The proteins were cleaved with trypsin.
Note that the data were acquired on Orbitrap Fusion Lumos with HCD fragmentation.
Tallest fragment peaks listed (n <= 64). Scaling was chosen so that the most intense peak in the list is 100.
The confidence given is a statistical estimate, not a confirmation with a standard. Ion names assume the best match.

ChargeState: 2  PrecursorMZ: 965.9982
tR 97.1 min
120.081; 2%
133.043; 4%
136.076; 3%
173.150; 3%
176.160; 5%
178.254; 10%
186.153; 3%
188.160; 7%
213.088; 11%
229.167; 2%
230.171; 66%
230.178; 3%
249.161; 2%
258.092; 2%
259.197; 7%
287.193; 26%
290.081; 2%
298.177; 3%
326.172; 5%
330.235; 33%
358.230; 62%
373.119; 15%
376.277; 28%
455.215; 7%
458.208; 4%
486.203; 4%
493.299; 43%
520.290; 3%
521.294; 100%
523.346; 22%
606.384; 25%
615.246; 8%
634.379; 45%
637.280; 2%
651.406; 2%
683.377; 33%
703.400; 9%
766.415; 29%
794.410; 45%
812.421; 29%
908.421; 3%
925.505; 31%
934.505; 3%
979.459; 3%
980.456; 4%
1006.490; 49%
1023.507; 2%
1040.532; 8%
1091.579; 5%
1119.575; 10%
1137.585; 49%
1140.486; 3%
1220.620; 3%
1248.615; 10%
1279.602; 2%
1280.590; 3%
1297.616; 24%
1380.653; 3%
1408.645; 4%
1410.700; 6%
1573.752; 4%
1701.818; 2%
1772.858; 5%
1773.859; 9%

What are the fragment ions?
521.294	b3
230.171	whole tag
358.230	b2
1137.585	y7
1006.490	b7
634.379	b4
794.410	b5
493.299	a3
683.377	y3
330.235	a2
925.505	y5
766.415	a5
812.421	y4
376.277	y1
287.193	b1
606.384	a4
1297.616	y8
523.346	y2
373.119	internal C[Carbamidomethyl]PD
213.088	internal PD
1119.575	b8
1248.615	b9
1040.532	y6
615.246	internal PDIEC[Carbamidomethyl]
259.197	a1
455.215	internal PDIE
1410.700	y9
326.172	internal PDI
1091.579	a8
486.203	internal IC[Carbamidomethyl]PD
133.043	imm C(cam)
1573.752	y10
1408.645	b10
1280.590	y8-NH3
136.076	imm Y
1220.620	a9
1380.653	a10
1023.507	y6-NH3
120.081	imm F
290.081	internal EC[Carbamidomethyl]
258.092	internal C[Carbamidomethyl]P
1279.602	y8-H2O

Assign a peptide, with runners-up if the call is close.
1. [TMT6plex]-GAYIC[Carbamidomethyl]PDIEC[Carbamidomethyl]FK[TMT6plex] - 0.99